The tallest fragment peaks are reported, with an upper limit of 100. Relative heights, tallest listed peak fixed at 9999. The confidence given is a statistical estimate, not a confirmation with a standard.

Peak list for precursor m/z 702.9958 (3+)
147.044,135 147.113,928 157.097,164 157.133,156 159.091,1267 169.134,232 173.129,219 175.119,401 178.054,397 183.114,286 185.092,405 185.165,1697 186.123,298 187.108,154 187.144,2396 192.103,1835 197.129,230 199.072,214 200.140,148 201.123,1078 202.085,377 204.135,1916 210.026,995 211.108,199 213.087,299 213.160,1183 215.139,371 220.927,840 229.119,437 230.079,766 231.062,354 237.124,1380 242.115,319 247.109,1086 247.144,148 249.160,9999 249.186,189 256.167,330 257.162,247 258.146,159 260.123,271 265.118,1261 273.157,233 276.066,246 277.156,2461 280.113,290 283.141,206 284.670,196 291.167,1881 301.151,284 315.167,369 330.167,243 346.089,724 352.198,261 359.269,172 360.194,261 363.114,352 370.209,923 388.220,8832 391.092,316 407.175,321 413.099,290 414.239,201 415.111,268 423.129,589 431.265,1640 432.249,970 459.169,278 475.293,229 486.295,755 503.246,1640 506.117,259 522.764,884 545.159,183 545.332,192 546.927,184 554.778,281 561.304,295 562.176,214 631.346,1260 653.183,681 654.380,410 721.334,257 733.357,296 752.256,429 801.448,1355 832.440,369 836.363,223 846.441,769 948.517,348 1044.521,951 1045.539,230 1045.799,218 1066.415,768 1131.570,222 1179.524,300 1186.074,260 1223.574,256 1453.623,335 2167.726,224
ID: YIYTIDDDC(cam)FVAKDPSGK, 0.99
Chemical formula: C94H139N21O32S
Calculated monoisotopic mass: 2105.9616 Da
Error: +1.9 ppm
Backbone bonds with an ion: 12 of 17
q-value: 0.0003
Precursor neutral mass: 2105.966 Da
Peak labels: y1 (147.11), y2 (204.14), y3 (291.17), y4 (388.22), y5 (503.25), y6 (631.35), y8 (801.45), y9 (948.52), y10++ (554.78), y11 (1223.57), y13 (1453.62), b2 (277.16), y2-H2O (186.12), y2-NH3 (187.11), y3-H2O (273.16), y4-H2O (370.21), a2 (249.16), internal-PS-CO (157.10), internal-PS (185.09), internal-TI-CO (187.14), internal-TI-H2O (197.13), internal-AK (200.14), internal-ID-CO (201.12), internal-DP (213.09), internal-TI (215.14), internal-ID (229.12), internal-DD (231.06), internal-YT-CO (237.12), internal-PSG (242.12), internal-YT-H2O (247.11), internal-FV (247.14), internal-YT (265.12), internal-DC(cam) (276.07), internal-AKD (315.17), internal-TID (330.17), internal-DDD (346.09), internal-DDC(cam) (391.09), internal-C(cam)FV (407.18), internal-IDDD (459.17), internal-DDDC(cam) (506.12)

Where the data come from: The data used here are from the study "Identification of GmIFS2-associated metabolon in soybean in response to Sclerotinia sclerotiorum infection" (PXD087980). Source species: Glycine max. The study looks for proteins that associate with soybean isoflavone synthase 2 (GmIFS2) in stems infected with Sclerotinia sclerotiorum, to characterise the isoflavonoid metabolon linked to glyceollin biosynthesis. GmIFS2-YFP transgenic plants were pulled down with anti-GFP beads and compared with wild-type extracts spiked with recombinant YFP, with three biological replicates per group. Stem protein extract; anti-GFP magnetic bead co-IP; on-bead trypsin digestion; HLB cleanup; Easy-nLC 1000 C18 nano-LC, 150 min gradient; Q Exactive top-10 DDA, m/z 300–2000. Sample conditions: strain: Williams 82; material: stem; genotype: GmIFS2-YFP transgenic; treatment: Sclerotinia sclerotiorum infection; extract: anti-GFP co-immunoprecipitation. The protease here was trypsin. Tandem mass spectra were obtained on Q Exactive.